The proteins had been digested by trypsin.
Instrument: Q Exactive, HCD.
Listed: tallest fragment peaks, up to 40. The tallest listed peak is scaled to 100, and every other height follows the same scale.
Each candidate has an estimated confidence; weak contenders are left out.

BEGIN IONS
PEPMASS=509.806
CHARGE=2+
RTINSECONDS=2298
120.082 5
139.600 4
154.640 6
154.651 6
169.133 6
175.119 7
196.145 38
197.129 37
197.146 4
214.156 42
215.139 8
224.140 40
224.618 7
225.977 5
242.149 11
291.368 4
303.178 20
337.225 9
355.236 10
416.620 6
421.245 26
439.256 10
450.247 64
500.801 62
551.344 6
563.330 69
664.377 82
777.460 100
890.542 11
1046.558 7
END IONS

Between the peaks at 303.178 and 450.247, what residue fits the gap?
A difference of 147.069 is observed; it matches phenylalanine (F), residue mass 147.068.

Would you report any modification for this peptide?
Negative.

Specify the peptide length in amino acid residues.
It contains 9 residues.

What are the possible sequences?
QLLTLFAGR
Probability: 99%
Alternatives: -

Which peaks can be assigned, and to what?
mz,ion
175.119,y1
303.178,y3
450.247,y4
563.330,y5
664.377,y6
777.460,y7
890.542,y8
242.149,b2
355.236,b3
224.140,b2-H2O
337.225,b3-H2O
439.256,b4-NH3
214.156,a2
500.801,precursor-H2O++
197.129,internal LT-H2O
215.139,internal LT
120.082,imm(F)

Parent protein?
Putative Per a 8 allergen variant (A0A2P0XIZ1), residues 116 to 124 (other genes whose proteins hold it: 3).

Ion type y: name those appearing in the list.
y1, y3, y4, y5, y6, y7 and y8.

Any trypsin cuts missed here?
No missed cleavages.

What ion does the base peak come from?
Peak at m/z 777.460, assigned y7: the last 7 residues (LTLFAGR), charge 1+.